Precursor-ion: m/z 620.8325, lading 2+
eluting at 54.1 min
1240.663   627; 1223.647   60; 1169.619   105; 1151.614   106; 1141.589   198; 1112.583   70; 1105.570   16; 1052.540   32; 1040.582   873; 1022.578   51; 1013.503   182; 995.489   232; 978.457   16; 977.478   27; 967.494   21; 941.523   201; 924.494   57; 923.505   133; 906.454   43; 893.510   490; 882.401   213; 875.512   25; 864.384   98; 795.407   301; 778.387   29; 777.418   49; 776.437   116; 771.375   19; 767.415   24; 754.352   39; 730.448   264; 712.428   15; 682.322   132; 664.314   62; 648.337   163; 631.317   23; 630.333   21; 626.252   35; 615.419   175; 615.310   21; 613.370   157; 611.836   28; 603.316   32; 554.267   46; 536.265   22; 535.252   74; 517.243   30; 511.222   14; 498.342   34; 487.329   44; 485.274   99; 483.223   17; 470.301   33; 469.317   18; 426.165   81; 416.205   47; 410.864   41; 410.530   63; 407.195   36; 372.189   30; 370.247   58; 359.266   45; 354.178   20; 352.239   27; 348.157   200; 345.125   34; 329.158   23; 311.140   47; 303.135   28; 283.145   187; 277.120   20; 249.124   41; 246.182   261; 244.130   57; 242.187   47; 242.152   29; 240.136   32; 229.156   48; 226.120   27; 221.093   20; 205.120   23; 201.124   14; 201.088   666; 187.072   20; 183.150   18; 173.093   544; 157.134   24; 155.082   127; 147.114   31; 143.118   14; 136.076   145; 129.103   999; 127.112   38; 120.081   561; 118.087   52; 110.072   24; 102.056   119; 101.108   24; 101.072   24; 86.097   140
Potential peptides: {"AEFYDKQLKV": "confident"}
Mods: none
Calculated mass: 1239.6499 Da
Share of listed intensity explained: 65%
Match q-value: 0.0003
Organism: Homo sapiens
Order not fixed by the main ion series: none
Annotated peaks:
  1040.582 y8+
  201.088 b2+
  1240.663 parent+
  120.081 imm. F
  173.093 a2+
  893.510 y7+
  730.448 y6+
  246.182 y2+
  995.489 b8+
  882.401 b7+
  348.157 b3+
  283.145 int. FY-CO
  615.419 y5+
  136.076 imm. Y
  86.097 imm. L/I
  102.056 imm. E
  1151.614 y9-H2O+
  1169.619 y9+
  485.274 int. DKQL
  864.384 b7-H2O+
  426.165 int. FYD
  535.252 int. YDKQ
  370.247 int. KQL
  244.130 int. DK
  118.087 y1+
  1022.578 y8-H2O+
  229.156 y2-NH3+
  311.140 int. FY
  242.187 int. LK
  359.266 y3+
  487.329 y4+
  249.124 int. EF-CO
  754.352 b6+
  407.195 int. YDK
  626.252 b5+
  498.342 int. KQLK
  470.301 y4-NH3+
  372.189 int. DKQ
  242.152 int. QL
  611.836 parent-H2O++
  977.478 b8-H2O+
  875.512 y7-H2O+
  101.108 imm. K
  101.072 imm. Q
  967.494 a8+
  277.120 int. EF
  469.317 y4-H2O+
  483.223 a4+
  978.457 b8-NH3+
  1105.570 b9-H2O+
  511.222 b4+

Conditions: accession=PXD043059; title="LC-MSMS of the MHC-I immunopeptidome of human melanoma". Material from Homo sapiens was analysed. Recorded for this sample: extract: MHC class I immunoprecipitated peptides. The samples were not digested with a protease. The measurements were made on orbitrap.